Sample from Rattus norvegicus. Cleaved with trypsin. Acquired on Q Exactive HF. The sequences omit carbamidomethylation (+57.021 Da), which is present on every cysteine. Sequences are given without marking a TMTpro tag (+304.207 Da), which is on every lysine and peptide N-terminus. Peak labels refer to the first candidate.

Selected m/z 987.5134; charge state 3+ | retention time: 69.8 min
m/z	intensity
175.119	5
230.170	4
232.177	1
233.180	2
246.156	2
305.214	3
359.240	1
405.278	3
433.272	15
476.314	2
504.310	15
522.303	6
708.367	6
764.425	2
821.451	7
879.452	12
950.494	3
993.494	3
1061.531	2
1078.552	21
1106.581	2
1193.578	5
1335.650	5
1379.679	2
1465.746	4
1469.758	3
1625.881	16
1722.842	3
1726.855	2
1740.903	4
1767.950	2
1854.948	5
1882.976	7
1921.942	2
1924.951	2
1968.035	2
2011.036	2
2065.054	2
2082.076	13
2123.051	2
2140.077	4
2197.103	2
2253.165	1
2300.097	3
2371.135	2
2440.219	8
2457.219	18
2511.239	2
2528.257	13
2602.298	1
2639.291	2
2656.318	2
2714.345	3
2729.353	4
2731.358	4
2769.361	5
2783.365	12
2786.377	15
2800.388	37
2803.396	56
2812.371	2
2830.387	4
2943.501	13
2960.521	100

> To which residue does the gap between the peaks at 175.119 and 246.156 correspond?
The two peaks differ by 71.037; this matches alanine (A), residue mass 71.037.

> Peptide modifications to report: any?
No, there is none to report.

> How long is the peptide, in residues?
20 amino acid residues.

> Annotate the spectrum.
y1 at 175.119; y2 at 246.156; tag ion at 305.214; y3 at 359.240; a1 at 405.278; b1 at 433.272; a2 at 476.314; b2 at 504.310; y4 at 522.303; y6 at 708.367; b4 at 764.425; y7 at 821.451; b5 at 879.452; y8 at 950.494; b6 at 993.494; y9-NH3 at 1061.531; y9 at 1078.552; b7 at 1106.581; y10 at 1193.578; b9 at 1335.650; y11 at 1625.881; y12 at 1740.903; b10 at 1767.950; y13 at 1854.948; b11 at 1882.976; y14 at 1968.035; b12 at 2011.036; y15-NH3 at 2065.054; y15 at 2082.076; b13-NH3 at 2123.051; b13 at 2140.077; y16 at 2197.103; b14 at 2253.165; y18 at 2457.219; y19-NH3 at 2511.239; y19 at 2528.257; b17 at 2602.298; b19-NH3 at 2769.361; prec at 2960.521

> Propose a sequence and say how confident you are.
1. QAPYDNLNDKDQELGEYLAR - 99%

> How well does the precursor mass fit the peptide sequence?
The computed m/z is 987.5130; the error is therefore +0.4 ppm.